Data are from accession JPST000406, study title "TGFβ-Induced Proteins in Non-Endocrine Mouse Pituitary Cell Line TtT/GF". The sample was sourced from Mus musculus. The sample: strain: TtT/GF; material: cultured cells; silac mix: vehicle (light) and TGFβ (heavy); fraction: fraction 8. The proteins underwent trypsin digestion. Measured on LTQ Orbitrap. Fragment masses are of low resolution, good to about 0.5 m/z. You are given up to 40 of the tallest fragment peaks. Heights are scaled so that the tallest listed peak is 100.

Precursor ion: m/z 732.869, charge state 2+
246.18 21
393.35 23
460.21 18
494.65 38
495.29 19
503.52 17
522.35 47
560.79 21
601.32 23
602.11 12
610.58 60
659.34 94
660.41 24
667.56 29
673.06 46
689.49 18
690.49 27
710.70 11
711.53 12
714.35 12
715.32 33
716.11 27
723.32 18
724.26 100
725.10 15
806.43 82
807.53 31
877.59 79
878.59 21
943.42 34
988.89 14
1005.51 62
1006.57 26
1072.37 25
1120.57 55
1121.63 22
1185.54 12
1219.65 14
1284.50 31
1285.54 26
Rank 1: MNVDQAFHELVR(+6)
Conf.: almost certain, 99%
Modifications: a heavy SILAC label on R12; Elemental formula: C57[13C]6H99N19O19S; Calculated mass: 1463.7287 Da; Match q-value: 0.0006; Source protein: Ras-related protein R-Ras2 (Rras2, P62071); Residues: 162-173; Measured neutral mass: 1463.723 Da; Stretches of unproven order: F7-H8
Fragment annotation:
b2 246.18
y3 393.35
b4 460.21
y8++ 503.52
y4 522.35
y9++ 560.79
y10-H2O++ 601.32
y10++ 610.58
y5 or b6 659.34
y11++ 667.56
prec-H2O++ 724.26
y6 806.43
y6 isotope 807.53
y7 877.59
y7 isotope 878.59
b8 943.42
y8 1005.51
y8 isotope 1006.57
b9 1072.37
y9 1120.57
y9 isotope 1121.63
b10 1185.54
y10 1219.65
b11 1284.50
b11 isotope 1285.54